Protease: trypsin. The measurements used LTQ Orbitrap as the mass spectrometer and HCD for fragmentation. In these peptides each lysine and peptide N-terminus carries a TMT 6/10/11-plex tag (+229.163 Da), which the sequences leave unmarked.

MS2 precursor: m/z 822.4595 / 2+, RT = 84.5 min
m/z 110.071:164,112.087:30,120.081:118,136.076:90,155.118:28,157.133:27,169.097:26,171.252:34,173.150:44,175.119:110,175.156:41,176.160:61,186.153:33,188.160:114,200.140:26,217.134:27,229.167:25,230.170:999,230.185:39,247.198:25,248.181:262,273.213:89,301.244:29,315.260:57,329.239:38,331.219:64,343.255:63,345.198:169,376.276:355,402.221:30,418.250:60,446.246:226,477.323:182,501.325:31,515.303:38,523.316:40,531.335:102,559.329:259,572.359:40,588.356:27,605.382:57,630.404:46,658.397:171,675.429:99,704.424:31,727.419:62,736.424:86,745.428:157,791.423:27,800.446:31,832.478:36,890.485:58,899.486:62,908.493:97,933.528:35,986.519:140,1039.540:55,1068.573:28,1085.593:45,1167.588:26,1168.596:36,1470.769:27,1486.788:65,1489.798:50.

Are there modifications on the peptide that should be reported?
No, none to report.

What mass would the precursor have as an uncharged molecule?
The m/z less the proton mass (1.00728), all multiplied by 2, is 1642.904 Da.

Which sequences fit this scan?
DTLVSYMQTK [99%]

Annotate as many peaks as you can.
136.076 [immonium Y], 230.170 [whole tag], 345.198 [b1], 376.276 [y1], 418.250 [a2], 446.246 [b2], 477.323 [y2], 531.335 [a3], 559.329 [b3], 588.356 [y3-NH3], 605.382 [y3], 630.404 [a4], 658.397 [b4], 727.419 [b5-H2O], 736.424 [y4], 745.428 [b5], 890.485 [b6-H2O], 899.486 [y5], 908.493 [b6], 986.519 [y6], 1039.540 [b7], 1085.593 [y7], 1167.588 [b8], 1168.596 [b8 isotope]